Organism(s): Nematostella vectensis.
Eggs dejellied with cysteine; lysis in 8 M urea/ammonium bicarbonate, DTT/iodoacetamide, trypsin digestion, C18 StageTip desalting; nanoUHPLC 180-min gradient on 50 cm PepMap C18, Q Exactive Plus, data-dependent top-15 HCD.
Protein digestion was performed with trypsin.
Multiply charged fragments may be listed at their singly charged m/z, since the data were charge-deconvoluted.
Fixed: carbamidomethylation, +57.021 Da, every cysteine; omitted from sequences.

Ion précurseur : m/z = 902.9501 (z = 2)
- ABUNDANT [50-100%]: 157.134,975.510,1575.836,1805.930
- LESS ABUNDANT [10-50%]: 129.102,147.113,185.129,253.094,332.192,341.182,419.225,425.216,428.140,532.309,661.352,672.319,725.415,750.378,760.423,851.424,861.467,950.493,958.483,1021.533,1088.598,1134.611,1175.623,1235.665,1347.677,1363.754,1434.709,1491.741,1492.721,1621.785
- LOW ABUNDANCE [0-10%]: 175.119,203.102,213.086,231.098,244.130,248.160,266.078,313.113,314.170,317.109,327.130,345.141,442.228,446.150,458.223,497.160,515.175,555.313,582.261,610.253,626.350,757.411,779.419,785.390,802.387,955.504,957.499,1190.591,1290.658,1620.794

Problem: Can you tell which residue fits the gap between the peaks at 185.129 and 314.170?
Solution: The distance between the peaks is 129.041, which fits the residue mass of glutamate (E), 129.043.

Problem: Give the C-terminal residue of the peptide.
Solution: That is lysine (K).

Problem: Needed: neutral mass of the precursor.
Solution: Taking the proton mass 1.00728 off the m/z and then multiplying by 2 gives 1803.886 Da.

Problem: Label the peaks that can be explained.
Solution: 129.102 is y1-18, 147.113 is y1, 157.134 is a2, 185.129 is b2, 314.170 is b3, 317.109 is internal-GSGD, 332.192 is y4, 419.225 is y5, 458.223 is b5, 532.309 is y6, 661.352 is y7, 760.423 is y8, 861.467 is y9, 957.499 is y10-18, 958.483 is y10-17, 975.510 is y10, 1088.598 is y11, 1175.623 is y12, 1290.658 is y13, 1347.677 is y14, 1434.709 is y15, 1491.741 is y16

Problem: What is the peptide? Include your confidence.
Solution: AIEGSGDSINTVELSGGAK
Match confidence: almost certain
Next best: n/a

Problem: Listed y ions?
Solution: y1, y4, y5, y6, y7, y8, y9, y10, y11, y12, y13, y14, y15 and y16.

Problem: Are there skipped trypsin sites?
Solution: None were missed.

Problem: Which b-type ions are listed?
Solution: b2, b3 and b5.